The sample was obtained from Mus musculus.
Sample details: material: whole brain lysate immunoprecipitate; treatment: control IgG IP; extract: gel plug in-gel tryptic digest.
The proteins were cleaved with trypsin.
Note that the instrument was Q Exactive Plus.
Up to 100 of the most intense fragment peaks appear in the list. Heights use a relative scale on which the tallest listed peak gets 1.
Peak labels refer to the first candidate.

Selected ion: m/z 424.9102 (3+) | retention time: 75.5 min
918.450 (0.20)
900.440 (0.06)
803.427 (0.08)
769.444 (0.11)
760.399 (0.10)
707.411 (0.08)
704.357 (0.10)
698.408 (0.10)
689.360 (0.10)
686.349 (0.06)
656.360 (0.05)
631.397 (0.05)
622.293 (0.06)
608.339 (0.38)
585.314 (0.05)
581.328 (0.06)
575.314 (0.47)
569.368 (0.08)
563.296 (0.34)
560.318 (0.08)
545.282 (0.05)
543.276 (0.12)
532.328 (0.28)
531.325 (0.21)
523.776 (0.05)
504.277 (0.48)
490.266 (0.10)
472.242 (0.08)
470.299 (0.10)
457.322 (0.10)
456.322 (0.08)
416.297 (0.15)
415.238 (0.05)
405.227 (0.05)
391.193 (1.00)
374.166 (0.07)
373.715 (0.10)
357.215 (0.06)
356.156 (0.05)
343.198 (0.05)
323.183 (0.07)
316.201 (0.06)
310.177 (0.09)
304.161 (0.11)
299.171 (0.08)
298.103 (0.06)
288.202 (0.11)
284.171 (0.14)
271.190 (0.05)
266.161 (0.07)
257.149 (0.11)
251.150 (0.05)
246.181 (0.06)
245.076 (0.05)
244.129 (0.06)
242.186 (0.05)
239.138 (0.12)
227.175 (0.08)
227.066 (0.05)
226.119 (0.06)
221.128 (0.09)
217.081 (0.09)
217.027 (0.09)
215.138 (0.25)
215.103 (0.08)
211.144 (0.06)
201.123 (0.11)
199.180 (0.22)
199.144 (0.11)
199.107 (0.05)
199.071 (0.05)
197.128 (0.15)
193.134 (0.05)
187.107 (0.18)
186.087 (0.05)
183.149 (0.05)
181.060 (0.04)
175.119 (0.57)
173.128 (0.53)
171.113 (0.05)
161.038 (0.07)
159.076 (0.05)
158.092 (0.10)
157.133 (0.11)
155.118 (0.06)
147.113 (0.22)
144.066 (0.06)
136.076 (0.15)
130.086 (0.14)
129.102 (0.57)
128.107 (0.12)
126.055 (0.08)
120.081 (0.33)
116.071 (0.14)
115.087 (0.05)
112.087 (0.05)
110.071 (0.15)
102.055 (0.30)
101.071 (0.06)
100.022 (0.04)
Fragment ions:
175.119,y1 +R
304.161,y2 +Q(+0.98)
391.193,y3 +S
504.277,y4 +L
575.314,y5 +A
704.357,y6 +E
803.427,y7 +V
918.450,y8 +D
523.776,y9 2+ +K
227.175,b2 +LL
470.299,b4 +KD
569.368,b5 +V
698.408,b6 +E
769.444,b7 +A
158.092,y1-NH3
374.166,y3-NH3
244.129,y4-NH3 2+
686.349,y6-H2O
900.440,y8-H2O
199.180,a2
343.198,KDV internal
357.215,LKD internal
472.242,KDVE internal
102.055,immonium E
112.087,immonium R-NH3
Peptide: LLKDVEALSQ(+0.98)R - 0.99
Modified residues: deamidation on Q10; Precursor error: +0.2 ppm; Share of listed intensity explained: 35%; Backbone bonds with an ion: 9 of 10; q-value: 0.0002; Protein match: Myosin-10 (Myh10, Q61879); Protein's organism: Mus musculus; Precursor neutral mass: 1271.709 Da; Stretches of unproven order: none